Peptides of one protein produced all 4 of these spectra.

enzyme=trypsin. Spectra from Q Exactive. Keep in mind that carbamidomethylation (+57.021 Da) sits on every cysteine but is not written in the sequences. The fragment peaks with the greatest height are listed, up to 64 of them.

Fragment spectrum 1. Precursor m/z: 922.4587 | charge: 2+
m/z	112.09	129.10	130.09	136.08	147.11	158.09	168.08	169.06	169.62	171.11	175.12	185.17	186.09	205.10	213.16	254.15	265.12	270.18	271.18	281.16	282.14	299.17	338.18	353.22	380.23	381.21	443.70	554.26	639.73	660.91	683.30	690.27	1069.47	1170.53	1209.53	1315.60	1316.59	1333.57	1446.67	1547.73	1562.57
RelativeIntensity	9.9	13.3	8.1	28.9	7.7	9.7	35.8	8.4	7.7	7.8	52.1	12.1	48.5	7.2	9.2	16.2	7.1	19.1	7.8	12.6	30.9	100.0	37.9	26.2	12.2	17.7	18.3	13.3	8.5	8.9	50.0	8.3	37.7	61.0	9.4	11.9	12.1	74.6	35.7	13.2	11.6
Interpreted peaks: 112.09 imm(R-NH3), 136.08 imm(Y), 158.09 a2+, 168.08 b2-H2O+, 169.06 b2-NH3+, 171.11 internal-GI, 175.12 y1+, 185.17 internal-IV-CO, 186.09 b2+, 213.16 internal-IV, 270.18 internal-GIV, 271.18 a3+, 281.16 b3-H2O+, 282.14 b3-NH3+, 299.17 b3+, 338.18 y2+, 380.23 b4-H2O+, 381.21 b4-NH3+, 554.26 y4+, 683.30 y5+, 1069.47 y9+, 1170.53 y10+, 1333.57 y11+, 1446.67 y12+
Proposed peptide: QGIVLYTGTLDESEYR
Certainty: 99%

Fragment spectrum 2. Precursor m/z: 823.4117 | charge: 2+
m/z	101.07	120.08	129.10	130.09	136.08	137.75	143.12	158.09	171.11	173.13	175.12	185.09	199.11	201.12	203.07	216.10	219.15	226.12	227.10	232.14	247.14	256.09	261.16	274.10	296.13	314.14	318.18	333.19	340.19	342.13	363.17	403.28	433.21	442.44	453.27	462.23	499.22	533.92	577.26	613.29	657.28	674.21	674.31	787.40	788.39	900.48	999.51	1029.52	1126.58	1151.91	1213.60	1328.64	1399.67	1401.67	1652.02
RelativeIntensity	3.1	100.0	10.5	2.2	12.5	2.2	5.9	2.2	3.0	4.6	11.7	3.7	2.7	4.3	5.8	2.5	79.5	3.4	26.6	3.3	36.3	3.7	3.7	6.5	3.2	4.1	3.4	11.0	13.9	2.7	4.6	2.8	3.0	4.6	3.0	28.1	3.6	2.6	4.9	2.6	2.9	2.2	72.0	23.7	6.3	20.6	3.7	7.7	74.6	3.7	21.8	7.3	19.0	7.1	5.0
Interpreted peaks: 120.08 imm(F), 143.12 internal-VA-CO, 158.09 y1-NH3+, 171.11 internal-VA, 175.12 y1+, 185.09 internal-SP, 199.11 internal-PE-CO, 203.07 internal-DS, 219.15 a2+, 227.10 internal-PE, 232.14 y2+, 247.14 b2+, 256.09 internal-ADS-H2O, 274.10 internal-ADS, 296.13 internal-SPE-H2O, 314.14 internal-SPE, 318.18 b3+, 333.19 y3+, 340.19 internal-PEI, 342.13 internal-PDE, 433.21 b4+, 453.27 internal-PEIL, 462.23 y4+, 577.26 y5+, 657.28 y6-NH3+, 674.31 y6+, 787.40 y7+, 900.48 y8+, 1029.52 y9+, 1126.58 y10+, 1213.60 y11+, 1328.64 y12+, 1399.67 y13+
Proposed peptide: FVADSPEILPDETGR
Certainty: 99%

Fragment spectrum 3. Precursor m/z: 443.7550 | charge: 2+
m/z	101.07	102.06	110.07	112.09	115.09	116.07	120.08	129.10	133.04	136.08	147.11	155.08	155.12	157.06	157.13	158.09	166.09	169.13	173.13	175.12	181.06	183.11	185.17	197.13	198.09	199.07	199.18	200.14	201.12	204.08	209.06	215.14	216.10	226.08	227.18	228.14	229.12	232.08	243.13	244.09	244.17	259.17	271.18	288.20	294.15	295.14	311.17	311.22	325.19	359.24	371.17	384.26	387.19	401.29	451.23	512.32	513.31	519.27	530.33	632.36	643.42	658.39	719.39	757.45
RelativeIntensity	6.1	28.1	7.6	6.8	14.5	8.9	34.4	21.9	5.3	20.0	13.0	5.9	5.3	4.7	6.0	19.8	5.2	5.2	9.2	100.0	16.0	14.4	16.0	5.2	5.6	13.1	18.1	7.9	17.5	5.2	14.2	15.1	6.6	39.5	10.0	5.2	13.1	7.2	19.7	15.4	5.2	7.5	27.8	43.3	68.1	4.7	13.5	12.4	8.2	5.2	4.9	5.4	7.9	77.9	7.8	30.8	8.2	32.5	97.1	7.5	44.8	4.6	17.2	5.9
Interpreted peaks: 102.06 a1+, 112.09 imm(R-NH3), 158.09 y1-NH3+, 175.12 y1+, 199.18 internal-LL-CO, 200.14 internal-NI-CO, 215.14 internal-IE-CO, 216.10 a2+, 226.08 b2-H2O+, 227.18 internal-LL, 228.14 internal-NI, 243.13 internal-IE, 244.09 b2+, 271.18 y2-NH3+, 288.20 y2+, 384.26 y3-NH3+, 401.29 y3+, 512.32 y4-H2O+, 530.33 y4+, 643.42 y5+
Proposed peptide: ENIELLR
Certainty: 99%

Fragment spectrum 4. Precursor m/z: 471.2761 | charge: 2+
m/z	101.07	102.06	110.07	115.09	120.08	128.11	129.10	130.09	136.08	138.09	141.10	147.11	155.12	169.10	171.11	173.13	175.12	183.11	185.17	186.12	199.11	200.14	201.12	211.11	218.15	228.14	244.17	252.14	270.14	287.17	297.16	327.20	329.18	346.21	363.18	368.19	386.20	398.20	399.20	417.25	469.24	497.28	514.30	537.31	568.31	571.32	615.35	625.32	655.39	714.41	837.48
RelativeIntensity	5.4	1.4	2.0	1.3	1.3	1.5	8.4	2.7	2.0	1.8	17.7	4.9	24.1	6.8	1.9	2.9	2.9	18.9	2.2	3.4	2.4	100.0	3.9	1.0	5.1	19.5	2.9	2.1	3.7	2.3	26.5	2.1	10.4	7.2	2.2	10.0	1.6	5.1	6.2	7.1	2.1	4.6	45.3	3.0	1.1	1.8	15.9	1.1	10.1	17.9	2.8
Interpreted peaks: 101.07 imm(Q), 129.10 y1-H2O+, 130.09 y1-NH3+, 141.10 internal-PA-CO, 147.11 y1+, 169.10 internal-PA, 171.11 internal-TP-CO, 199.11 internal-TP, 200.14 a2+, 201.12 y2-NH3+, 211.11 b2-NH3+, 218.15 y2+, 228.14 b2+, 252.14 internal-TPA-H2O, 270.14 internal-TPA, 297.16 internal-PAQ, 327.20 b3+, 329.18 y3-NH3+, 346.21 y3+, 368.19 internal-PAQA, 398.20 internal-TPAQ, 417.25 y4+, 497.28 y5-NH3+, 514.30 y5+, 615.35 y6+, 714.41 y7+
Proposed peptide: NIVTPAQAK
Certainty: 99%

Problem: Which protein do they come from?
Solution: OmpA-like domain-containing protein (HMPREF9195_02018, A0AA87NKH6, Treponema medium).

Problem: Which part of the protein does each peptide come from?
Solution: NIVTPAQAK (200-208), QGIVLYTGTLDESEYR (210-225), ENIELLR (263-269), FVADSPEILPDETGR (332-346).

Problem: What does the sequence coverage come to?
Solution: Together they cover 47 out of 436 residues (11%).